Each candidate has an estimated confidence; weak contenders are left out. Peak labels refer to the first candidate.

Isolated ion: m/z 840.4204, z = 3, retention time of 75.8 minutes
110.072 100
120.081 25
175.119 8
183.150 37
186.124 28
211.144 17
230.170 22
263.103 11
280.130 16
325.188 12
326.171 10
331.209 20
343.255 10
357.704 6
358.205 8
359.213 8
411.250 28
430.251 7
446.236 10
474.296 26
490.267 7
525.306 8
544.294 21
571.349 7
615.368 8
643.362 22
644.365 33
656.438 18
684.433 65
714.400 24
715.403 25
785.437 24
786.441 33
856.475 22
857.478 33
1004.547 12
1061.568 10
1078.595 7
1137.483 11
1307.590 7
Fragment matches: {"y1": 175.119, "y3": 331.209, "y4": 446.236, "y10": 1137.483, "y12": 1307.590, "b1": 343.255, "b2": 474.296, "b3": 571.349, "b4": 684.433, "b5++": 411.250, "b7++": 525.306, "a4": 656.438, "int. PI-CO": 183.150, "int. PI": 211.144, "int. FD": 263.103, "imm. H": 110.072, "imm. F": 120.081, "whole tag": 230.170}
Peptide call: [+229.1629]-IMPIHVEYGIGNEEFDDVGR (confidence 99%)
Mods: a TMT 6/10/11-plex tag on the N-terminus
Formula: C109[13C]4H172N27[15N]O35S
Error: +1.1 ppm
Matched intensity: 53%
Bond coverage: 11 of 19
Protein's organism: Drosophila melanogaster
Neutral mass: 2518.239 Da

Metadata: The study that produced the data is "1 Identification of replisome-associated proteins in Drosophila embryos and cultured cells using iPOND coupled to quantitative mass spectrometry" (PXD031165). Material from Drosophila melanogaster was analysed. Recorded for this sample: extract: iPOND streptavidin pull-down of EdU-labelled nascent chromatin; multiplexed conditions: EdU pulse and thymidine chase replicates. Enzymatic digestion was performed using trypsin. Fragmentation type: HCD.